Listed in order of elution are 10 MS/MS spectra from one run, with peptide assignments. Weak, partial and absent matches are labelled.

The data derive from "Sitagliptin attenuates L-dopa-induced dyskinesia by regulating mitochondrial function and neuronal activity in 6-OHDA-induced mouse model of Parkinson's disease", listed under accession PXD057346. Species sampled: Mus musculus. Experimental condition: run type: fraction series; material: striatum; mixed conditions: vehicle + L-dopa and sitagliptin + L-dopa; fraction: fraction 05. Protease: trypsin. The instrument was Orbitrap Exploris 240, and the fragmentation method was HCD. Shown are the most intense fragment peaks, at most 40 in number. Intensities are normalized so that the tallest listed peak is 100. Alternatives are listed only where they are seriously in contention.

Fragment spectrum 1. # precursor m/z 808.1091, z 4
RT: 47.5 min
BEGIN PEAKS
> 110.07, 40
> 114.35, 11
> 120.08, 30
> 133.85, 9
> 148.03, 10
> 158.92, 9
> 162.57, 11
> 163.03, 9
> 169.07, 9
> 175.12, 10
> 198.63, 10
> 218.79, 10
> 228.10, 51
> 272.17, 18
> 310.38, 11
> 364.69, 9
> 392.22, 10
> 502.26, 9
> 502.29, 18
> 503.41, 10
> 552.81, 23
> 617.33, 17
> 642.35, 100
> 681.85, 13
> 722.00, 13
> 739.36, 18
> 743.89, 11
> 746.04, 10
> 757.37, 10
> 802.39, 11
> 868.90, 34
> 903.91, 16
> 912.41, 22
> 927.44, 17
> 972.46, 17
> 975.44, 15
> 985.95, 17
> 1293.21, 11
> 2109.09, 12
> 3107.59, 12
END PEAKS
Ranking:
1) (tmt)-EK(tmt)ASETEEN(deam)GSDSFM(ox)HSMDPQLER: fairly high, 95%
Organism: Mus musculus; Order not fixed by the main ion series: E1-E5, G10-D12, M15-H16, S17-M18, P20-E23
Peak identities:
m/z 110.07: immonium H
m/z 120.08: immonium F
m/z 175.12: y1
m/z 502.29: b5 2+
m/z 552.81: b6 2+
m/z 617.33: b7 2+
m/z 642.35: y5
m/z 681.85: b8 2+
m/z 739.36: b9 2+
m/z 757.37: y6
m/z 802.39: b11-H2O 2+
m/z 868.90: b12 2+
m/z 903.91: b13-NH3 2+
m/z 912.41: b13 2+
m/z 975.44: y8
m/z 985.95: b14 2+

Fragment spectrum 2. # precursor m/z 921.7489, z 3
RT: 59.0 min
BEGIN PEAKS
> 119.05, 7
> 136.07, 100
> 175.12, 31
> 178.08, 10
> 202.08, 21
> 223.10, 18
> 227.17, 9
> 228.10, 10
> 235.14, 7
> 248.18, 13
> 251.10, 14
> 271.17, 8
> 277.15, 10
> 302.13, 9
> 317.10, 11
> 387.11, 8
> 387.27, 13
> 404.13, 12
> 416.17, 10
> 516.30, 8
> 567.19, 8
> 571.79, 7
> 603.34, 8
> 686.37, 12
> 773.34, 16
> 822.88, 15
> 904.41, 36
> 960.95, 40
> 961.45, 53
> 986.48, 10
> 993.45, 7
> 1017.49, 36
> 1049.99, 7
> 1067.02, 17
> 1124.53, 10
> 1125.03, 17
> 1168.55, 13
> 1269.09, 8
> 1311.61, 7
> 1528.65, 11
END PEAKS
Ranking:
1) YSNSDVIIYVGC(cam)GERGNEM(ox)SEVLR: fairly high, 90%
Organism: Mus musculus; Order not fixed by the main ion series: Y1-S2, N3-D5, V6-G16, N17-M19, V22-L23
Peak identities:
m/z 136.07: immonium Y
m/z 175.12: y1
m/z 223.10: a2
m/z 251.10: b2
m/z 271.17: y2-NH3
m/z 302.13: internal SDV
m/z 317.10: internal NSD
m/z 387.27: y3
m/z 404.13: internal SNSD
m/z 416.17: internal NSDV
m/z 516.30: y4
m/z 567.19: b5
m/z 603.34: y5
m/z 686.37: y6-CH4SO
m/z 986.48: y9-CH4SO
m/z 993.45: y8

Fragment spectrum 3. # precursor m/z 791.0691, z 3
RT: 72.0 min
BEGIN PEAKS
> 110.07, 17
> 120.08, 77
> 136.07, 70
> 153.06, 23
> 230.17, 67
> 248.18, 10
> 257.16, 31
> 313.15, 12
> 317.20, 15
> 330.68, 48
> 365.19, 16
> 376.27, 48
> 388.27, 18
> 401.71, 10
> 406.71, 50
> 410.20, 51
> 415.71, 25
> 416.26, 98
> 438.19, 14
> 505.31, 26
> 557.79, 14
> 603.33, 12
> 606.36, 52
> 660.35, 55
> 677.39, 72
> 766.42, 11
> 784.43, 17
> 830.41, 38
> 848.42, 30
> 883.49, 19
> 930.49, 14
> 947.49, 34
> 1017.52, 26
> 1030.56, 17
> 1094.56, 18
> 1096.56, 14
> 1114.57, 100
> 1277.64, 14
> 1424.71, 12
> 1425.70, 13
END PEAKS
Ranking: unassigned

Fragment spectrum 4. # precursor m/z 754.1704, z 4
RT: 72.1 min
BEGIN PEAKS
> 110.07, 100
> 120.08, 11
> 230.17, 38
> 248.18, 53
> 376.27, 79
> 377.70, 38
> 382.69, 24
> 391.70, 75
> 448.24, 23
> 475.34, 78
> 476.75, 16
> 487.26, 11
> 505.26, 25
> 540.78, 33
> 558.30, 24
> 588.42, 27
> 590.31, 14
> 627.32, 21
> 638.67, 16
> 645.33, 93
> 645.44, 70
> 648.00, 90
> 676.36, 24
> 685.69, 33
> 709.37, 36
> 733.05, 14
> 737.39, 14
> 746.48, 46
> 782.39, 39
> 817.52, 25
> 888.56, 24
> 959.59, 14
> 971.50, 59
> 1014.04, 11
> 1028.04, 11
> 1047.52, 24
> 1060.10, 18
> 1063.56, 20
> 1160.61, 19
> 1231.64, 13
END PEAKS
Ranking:
1) TK(tmt)EQASHLGGAVFSGAGNIAAATGLVK(tmt): fairly high, 90%
Organism: Mus musculus; Order not fixed by the main ion series: T1-N18
Peak identities:
m/z 110.07: immonium H
m/z 120.08: immonium F
m/z 230.17: whole tag
m/z 376.27: y1
m/z 475.34: y2
m/z 588.42: y3
m/z 645.44: y4
m/z 648.00: b18 3+
m/z 685.69: b19 3+
m/z 709.37: b20 3+
m/z 733.05: b21 3+
m/z 746.48: y5
m/z 817.52: y6
m/z 888.56: y7
m/z 959.59: y8
m/z 971.50: b18 2+
m/z 1028.04: b19 2+
m/z 1063.56: b20 2+

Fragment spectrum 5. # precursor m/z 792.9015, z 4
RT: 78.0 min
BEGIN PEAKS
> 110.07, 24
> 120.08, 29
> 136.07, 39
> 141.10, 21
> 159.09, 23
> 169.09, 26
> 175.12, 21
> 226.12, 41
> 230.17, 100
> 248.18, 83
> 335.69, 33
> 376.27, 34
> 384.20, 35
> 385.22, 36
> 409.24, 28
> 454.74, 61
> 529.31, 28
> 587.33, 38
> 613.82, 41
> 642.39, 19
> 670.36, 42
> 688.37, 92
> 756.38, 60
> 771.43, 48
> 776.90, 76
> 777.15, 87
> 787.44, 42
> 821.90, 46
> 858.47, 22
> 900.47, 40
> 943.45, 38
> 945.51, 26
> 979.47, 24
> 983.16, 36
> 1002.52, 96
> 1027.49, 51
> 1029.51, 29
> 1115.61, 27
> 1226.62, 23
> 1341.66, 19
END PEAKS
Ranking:
1) (tmt)-LALEK(tmt)YEEM(ox)FPAFTDSREC(cam)K(tmt) as its M+1 isotope: very low, 25%
Peak identities:
m/z 120.08: immonium F
m/z 136.07: immonium Y
m/z 376.27: y1
m/z 454.74: y5 2+

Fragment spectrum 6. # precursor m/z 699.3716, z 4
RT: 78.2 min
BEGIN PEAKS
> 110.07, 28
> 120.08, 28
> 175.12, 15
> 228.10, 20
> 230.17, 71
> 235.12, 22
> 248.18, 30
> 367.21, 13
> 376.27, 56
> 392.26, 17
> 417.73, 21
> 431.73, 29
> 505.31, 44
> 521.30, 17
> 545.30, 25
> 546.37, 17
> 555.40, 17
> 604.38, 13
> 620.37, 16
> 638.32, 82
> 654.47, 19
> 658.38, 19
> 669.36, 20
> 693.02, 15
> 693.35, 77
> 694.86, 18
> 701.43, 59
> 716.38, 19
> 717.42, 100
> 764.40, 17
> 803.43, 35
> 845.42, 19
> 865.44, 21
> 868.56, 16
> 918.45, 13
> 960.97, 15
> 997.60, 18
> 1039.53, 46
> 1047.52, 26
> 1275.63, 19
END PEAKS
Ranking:
1) (tmt)-ARFEELNADLFRGTLDP(ox)VEK(tmt): very low, 35%
Peak identities:
m/z 120.08: immonium F
m/z 230.17: whole tag
m/z 367.21: b4 2+
m/z 376.27: y1
m/z 431.73: b5 2+
m/z 505.31: y2
m/z 638.32: b9 2+
m/z 693.35: b16 3+
m/z 694.86: b10 2+
m/z 716.38: b4-NH3
m/z 717.42: y4
m/z 845.42: b5-NH3
m/z 1039.53: b16 2+
m/z 1275.63: b9

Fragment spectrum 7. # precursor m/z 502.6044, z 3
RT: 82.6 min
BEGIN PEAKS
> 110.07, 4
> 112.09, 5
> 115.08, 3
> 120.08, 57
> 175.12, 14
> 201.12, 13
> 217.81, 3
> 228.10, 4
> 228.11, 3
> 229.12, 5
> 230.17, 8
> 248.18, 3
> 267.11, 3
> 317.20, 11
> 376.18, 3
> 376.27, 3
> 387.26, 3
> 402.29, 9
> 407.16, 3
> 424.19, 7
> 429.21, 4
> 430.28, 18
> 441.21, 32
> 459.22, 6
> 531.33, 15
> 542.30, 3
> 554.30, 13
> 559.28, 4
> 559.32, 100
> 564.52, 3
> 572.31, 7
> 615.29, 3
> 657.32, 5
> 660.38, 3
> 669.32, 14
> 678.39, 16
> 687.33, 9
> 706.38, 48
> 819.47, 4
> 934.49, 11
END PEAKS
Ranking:
1) (tmt)-SLEFLDLS(-h2o)TNR: low, 45%
2) (tmt)-SLEFLDLST(-h2o)NR: low, 45%
Organism: Mus musculus
Peak identities under the best match:
m/z 112.09: immonium R-NH3
m/z 120.08: immonium F
m/z 175.12: y1
m/z 201.12: internal LD-CO
m/z 229.12: internal LD
m/z 230.17: whole tag
m/z 317.20: b1
m/z 376.18: internal FLD
m/z 402.29: a2
m/z 430.28: b2
m/z 441.21: y4-H2O
m/z 459.22: y4
m/z 531.33: a3
m/z 554.30: y5-H2O
m/z 559.32: b3
m/z 572.31: y5
m/z 669.32: y6-H2O
m/z 678.39: a4
m/z 687.33: y6
m/z 706.38: b4
m/z 819.47: b5
m/z 934.49: b6

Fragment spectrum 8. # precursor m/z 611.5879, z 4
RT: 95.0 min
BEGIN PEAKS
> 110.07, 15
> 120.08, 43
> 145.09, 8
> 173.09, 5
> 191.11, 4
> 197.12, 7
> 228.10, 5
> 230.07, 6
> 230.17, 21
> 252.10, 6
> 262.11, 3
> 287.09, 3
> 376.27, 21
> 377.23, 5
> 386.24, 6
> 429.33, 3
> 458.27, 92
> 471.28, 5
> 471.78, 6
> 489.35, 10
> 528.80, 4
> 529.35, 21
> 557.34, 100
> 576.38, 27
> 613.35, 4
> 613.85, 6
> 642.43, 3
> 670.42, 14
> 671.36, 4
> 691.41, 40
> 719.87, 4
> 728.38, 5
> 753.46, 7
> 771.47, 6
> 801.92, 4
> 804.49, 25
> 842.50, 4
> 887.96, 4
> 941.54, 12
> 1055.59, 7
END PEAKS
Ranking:
1) (tmt)-K(succ)VITAFNDGLNHLDSLK(tmt): fairly high, 90%
Order not fixed by the main ion series: F6-D8, G9-L10
Peak identities:
m/z 110.07: immonium H
m/z 120.08: immonium F
m/z 145.09: internal TA-CO
m/z 173.09: internal TA
m/z 230.07: internal ND
m/z 230.17: whole tag
m/z 252.10: internal NH
m/z 262.11: internal FN
m/z 287.09: internal NDG
m/z 376.27: y1
m/z 377.23: b4-H2O 2+
m/z 386.24: b4 2+
m/z 458.27: b1
m/z 471.28: y6 2+
m/z 471.78: y6 2+ M+1
m/z 489.35: y2
m/z 529.35: a2
m/z 557.34: b2
m/z 576.38: y3
m/z 613.35: y9 2+
m/z 613.85: y9 2+ M+1
m/z 642.43: a3
m/z 670.42: b3
m/z 691.41: y4
m/z 753.46: b4-H2O
m/z 771.47: b4
m/z 804.49: y5
m/z 842.50: b5
m/z 941.54: y6
m/z 1055.59: y7

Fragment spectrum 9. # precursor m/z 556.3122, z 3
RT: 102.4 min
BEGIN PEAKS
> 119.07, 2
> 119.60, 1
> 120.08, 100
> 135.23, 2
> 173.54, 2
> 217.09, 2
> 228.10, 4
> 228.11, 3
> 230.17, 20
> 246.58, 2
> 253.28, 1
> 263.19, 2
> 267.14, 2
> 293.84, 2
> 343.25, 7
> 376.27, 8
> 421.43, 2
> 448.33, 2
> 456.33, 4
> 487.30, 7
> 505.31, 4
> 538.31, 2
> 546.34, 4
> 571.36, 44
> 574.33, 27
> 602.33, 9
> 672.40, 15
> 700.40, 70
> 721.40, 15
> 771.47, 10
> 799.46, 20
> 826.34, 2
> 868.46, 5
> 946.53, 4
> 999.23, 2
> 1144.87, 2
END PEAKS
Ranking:
1) (tmt)-LLDEVFFS(-h2o)EK(tmt): fairly high, 90%
Organism: Mus musculus; Order not fixed by the main ion series: none
Peak identities:
m/z 120.08: immonium F
m/z 217.09: internal FS(-h2o)
m/z 230.17: whole tag
m/z 343.25: b1
m/z 376.27: y1
m/z 456.33: b2
m/z 487.30: y2-H2O
m/z 505.31: y2
m/z 571.36: b3
m/z 574.33: y3
m/z 672.40: a4
m/z 700.40: b4
m/z 721.40: y4
m/z 771.47: a5
m/z 799.46: b5
m/z 868.46: y5
m/z 946.53: b6

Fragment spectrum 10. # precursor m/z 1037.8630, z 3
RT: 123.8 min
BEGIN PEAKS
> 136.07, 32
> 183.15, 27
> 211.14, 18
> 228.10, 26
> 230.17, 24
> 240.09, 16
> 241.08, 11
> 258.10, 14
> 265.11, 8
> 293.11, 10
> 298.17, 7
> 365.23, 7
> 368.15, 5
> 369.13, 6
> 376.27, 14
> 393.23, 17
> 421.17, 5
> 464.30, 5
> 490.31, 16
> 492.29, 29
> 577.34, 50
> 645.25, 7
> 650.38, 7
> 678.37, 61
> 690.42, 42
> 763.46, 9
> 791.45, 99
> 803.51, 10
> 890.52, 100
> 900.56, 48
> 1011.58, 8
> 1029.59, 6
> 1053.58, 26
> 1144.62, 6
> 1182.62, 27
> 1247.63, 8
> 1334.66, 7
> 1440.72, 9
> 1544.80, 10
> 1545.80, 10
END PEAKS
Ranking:
1) (tmt)-YVWLVYEQEQPLSCDEPILSNK(tmt): high, 99%
Organism: Mus musculus; Order not fixed by the main ion series: Q8-Q10, P11-L12
Peak identities:
m/z 136.07: immonium Y
m/z 183.15: internal PL-CO
m/z 211.14: internal PL
m/z 230.17: whole tag
m/z 240.09: internal EQ-H2O
m/z 258.10: internal EQ
m/z 265.11: internal YE-CO
m/z 293.11: internal YE
m/z 298.17: internal PLS
m/z 365.23: a1
m/z 376.27: y1
m/z 393.23: b1
m/z 421.17: internal YEQ
m/z 464.30: a2
m/z 490.31: y2
m/z 492.29: b2
m/z 577.34: y3
m/z 645.25: internal PLSCDE
m/z 650.38: a3
m/z 678.37: b3
m/z 690.42: y4
m/z 763.46: a4
m/z 791.45: b4
m/z 803.51: y5
m/z 890.52: b5
m/z 900.56: y6
m/z 1011.58: y7-H2O
m/z 1029.59: y7
m/z 1053.58: b6
m/z 1144.62: y8
m/z 1182.62: b7
m/z 1247.63: y9
m/z 1334.66: y10
m/z 1544.80: y12
m/z 1545.80: y12 M+1